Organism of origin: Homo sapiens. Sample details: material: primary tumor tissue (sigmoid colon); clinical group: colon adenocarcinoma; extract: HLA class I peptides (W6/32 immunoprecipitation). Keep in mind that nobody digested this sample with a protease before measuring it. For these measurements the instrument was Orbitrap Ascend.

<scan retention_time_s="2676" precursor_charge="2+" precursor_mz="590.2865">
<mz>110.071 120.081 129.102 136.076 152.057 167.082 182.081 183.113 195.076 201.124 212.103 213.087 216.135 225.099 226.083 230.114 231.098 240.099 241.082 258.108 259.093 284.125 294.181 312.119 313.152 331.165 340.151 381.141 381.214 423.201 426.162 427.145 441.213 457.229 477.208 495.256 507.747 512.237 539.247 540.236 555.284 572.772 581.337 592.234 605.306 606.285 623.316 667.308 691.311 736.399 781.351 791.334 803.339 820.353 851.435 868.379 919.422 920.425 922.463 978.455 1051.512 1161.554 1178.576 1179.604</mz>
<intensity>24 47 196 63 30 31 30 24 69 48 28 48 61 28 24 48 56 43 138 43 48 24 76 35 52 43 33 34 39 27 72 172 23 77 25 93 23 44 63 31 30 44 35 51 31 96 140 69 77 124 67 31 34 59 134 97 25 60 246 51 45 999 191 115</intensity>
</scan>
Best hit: QEADIQNSKF [confident]
Modifications: none
Molecular formula: C50H78N14O19
Theoretical neutral mass: 1178.5568 Da
Intensity explained: 37%
Protein match: Golgin subfamily B member 1 (GOLGB1, Q14789)
Position in protein: 2345-2354
Protein's organism: Homo sapiens
Annotation: 120.081 [immonium F] | 230.114 [a2] | 240.099 [b2-H2O] | 241.082 [b2-NH3] | 258.108 [b2] | 294.181 [y2] | 312.119 [b3-NH3] | 381.214 [y3] | 426.162 [b4-H2O] | 427.145 [b4-NH3] | 495.256 [y4] | 507.747 [b9^2] | 539.247 [b5-H2O] | 540.236 [b5-NH3] | 605.306 [y5-H2O] | 606.285 [y5-NH3] | 623.316 [y5] | 667.308 [b6-H2O] | 736.399 [y6] | 781.351 [b7-H2O] | 868.379 [b8-H2O] | 922.463 [y8] | 1051.512 [y9]
Likely interfering peptide: EEVEVDSHAY, charge 2, m/z 589.26; its peaks: 182.081 [y1] | 259.093 [b2] | 477.208 [y4] | 592.234 [y5] | 820.353 [y7] | 919.422 [y8]